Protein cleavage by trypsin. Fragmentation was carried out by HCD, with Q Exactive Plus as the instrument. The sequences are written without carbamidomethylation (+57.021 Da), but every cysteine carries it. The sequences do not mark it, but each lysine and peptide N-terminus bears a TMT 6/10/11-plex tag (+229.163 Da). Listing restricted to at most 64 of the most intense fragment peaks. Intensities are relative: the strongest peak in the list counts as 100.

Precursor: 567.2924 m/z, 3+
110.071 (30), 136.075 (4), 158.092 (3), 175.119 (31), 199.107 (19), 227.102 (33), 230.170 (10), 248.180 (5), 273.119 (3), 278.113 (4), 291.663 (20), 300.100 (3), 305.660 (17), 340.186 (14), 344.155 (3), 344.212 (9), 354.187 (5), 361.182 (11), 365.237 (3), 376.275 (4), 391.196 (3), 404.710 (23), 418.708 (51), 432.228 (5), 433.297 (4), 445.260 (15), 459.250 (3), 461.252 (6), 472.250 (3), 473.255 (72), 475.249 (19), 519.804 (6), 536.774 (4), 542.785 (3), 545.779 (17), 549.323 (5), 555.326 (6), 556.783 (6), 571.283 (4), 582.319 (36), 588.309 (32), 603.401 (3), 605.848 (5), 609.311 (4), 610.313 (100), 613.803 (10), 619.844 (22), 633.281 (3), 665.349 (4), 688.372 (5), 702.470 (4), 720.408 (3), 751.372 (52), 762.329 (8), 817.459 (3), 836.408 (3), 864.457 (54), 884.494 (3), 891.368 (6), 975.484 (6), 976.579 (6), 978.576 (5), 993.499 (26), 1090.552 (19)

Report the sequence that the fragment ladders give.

With a charge of 3+, the precursor at m/z 567.2924 amounts to 1698.855 Da as a neutral molecule.

y series, read from the C-terminus, beginning at water plus a proton (19.018):
y1 175.119: +156.101 = R
y 361.182: +186.063 = a gap, perhaps W, or A + D, or E + G
y 588.309: +227.127 = a gap, perhaps A + R, or L/I + N, or Q + V
y 751.372: +163.063 = Y
y 864.457: +113.085 = L/I
y 993.499: +129.042 = E
y 1090.552: +97.053 = P
From the final y ion to the whole peptide (MH+): 609.31 = a gap (residues unknown)

We read the b series from the N-terminus, starting from a proton (1.007):
b1 344.212: +343.205 = N with the terminal +229.16
b2 473.255: +129.043 = E
b3 610.313: +137.058 = H
b5 836.408: +226.095 = a gap, perhaps E + P

From these steps alone: NEHPELY(227.127 Da)(186.063 Da)R. Any L could be I.

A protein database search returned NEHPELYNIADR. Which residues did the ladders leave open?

- NI: calculated 227.127, observed 227.127
- AD: calculated 186.064, observed 186.063
The peptide's calculated mass is 1698.853 Da.

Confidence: secure, 99%
Peak annotations: {"110.07": "Imm-H", "136.08": "Imm-Y", "158.09": "y(1)-NH3", "175.12": "y(1)", "199.11": "PE-CO internal", "227.10": "PE internal", "230.17": "intact tag", "273.12": "y(2)-NH3", "278.11": "YN internal", "305.66": "b(3)(2+)", "340.19": "PEL internal", "344.16": "y(3)-NH3", "344.21": "b(1)", "354.19": "b(4)(2+)", "361.18": "y(3)", "391.20": "LYN internal", "418.71": "b(5)(2+)", "445.26": "a(2)", "473.26": "b(2)", "475.25": "b(6)(2+)", "536.77": "y(9)-H2O(2+)", "545.78": "y(9)(2+)", "556.78": "b(7)(2+)", "571.28": "y(5)-NH3", "582.32": "a(3)", "588.31": "y(5)", "610.31": "b(3)", "613.80": "b(8)(2+)", "751.37": "y(6)", "836.41": "b(5)", "864.46": "y(7)", "975.48": "y(8)-H2O", "993.50": "y(8)", "1090.55": "y(9)"}